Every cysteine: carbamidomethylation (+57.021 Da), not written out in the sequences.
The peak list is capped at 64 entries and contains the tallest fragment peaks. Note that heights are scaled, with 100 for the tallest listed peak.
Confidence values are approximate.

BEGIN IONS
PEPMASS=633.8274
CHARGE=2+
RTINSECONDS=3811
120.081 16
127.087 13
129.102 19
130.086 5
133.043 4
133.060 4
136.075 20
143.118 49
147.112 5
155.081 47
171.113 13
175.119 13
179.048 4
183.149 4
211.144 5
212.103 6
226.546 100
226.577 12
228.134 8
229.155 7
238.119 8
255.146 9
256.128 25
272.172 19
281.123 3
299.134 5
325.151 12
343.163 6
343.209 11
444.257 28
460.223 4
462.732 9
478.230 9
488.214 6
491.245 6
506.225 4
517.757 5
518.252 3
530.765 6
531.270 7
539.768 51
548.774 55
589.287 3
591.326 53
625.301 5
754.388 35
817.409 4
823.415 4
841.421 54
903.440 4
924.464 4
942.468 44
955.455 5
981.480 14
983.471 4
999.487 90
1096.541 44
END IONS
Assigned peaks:
| m/z | ion |
|---|---|
| 175.119 | y1 |
| 272.172 | y2 |
| 343.209 | y3 |
| 444.257 | y4 |
| 591.326 | y5 |
| 754.388 | y6 |
| 841.421 | y7 |
| 942.468 | y8 |
| 999.487 | y9 |
| 1096.541 | y10 |
| 548.774 | y10^2 |
| 171.113 | b2 |
| 255.146 | y2-NH3 |
| 462.732 | y8-H2O^2 |
| 981.480 | y9-H2O |
| 491.245 | y9-H2O^2 |
| 539.768 | y10-H2O^2 |
| 143.118 | a2 |
| 127.087 | int. PG-CO |
| 155.081 | int. PG |
| 183.149 | int. IP-CO |
| 211.144 | int. IP |
| 238.119 | int. PGT-H2O |
| 256.128 | int. PGT |
| 343.163 | int. PGTS |
| 506.225 | int. PGTSY |
| 120.081 | F immonium |
| 136.075 | Y immonium |
Best candidate: GIPGTSYFTAPR (confident)
Modifications: none; Calculated monoisotopic mass: 1265.6404 Da; Mass error: -0.1 ppm; Matched intensity: 74%; Taxon: Fervidobacterium changbaicum; Measured neutral mass: 1265.640 Da; Peptide ends: one end was not made by the enzyme; Stretches of unproven order: G1-I2

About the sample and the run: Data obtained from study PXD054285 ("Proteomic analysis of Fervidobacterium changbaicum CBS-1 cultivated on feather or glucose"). The sample was obtained from Fervidobacterium changbaicum. Conditions of this sample: strain: CBS-1; genome: CP026721. The protein sample was treated with trypsin for digestion. Which instrument? Orbitrap Exploris 480.